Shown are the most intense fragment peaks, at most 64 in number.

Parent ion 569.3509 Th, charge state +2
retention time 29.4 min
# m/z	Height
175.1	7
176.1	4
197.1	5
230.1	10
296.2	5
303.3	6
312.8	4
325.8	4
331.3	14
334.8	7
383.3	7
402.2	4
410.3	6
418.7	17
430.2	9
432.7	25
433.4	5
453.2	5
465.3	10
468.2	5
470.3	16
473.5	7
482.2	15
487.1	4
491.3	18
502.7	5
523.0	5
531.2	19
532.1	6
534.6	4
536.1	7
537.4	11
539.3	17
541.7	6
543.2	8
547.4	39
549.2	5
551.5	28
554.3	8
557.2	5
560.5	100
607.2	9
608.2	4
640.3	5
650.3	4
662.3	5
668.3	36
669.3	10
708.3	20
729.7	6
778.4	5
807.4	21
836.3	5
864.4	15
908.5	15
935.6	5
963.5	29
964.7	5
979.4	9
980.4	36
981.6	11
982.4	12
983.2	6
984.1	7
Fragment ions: 175.1 is y1 +R | 470.3 is y4 +PVV | 607.2 is y5 +H | 708.3 is y6 +T | 807.4 is y7 +V | 331.3 is b1 +[TMT6plex]-T | 430.2 is b2 +V | 531.2 is b3 +T | 668.3 is b4 +H | 864.4 is b6 +PV | 432.7 is b6(2+) | 963.5 is b7 +V | 482.2 is b7(2+) | 453.2 is y4-17 | 650.3 is b4-18 | 303.3 is a1 | 402.2 is a2 | 560.5 is precursor-18(2+) | 532.1 is b3 13C | 608.2 is y5 13C | 669.3 is b4 13C | 964.7 is b7 13C
Candidates, best first:
1. [TMT6plex]-TVTHPVVR (prob. 99%)
Modified residues: a TMT 6/10/11-plex tag on the N-terminus
Formula: C48[13C]4H89N14[15N]O13
Theoretical neutral mass: 1136.6869 Da
Mass error: +0.3 ppm
Intensity explained: 49%
Cleavage: one end was not made by the enzyme

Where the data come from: The origin of the sample is Homo sapiens. The digest was prepared with trypsin. Instrument = Orbitrap Fusion Lumos; fragmentation = CID. The fragment scans are low resolution (about ±0.5 m/z).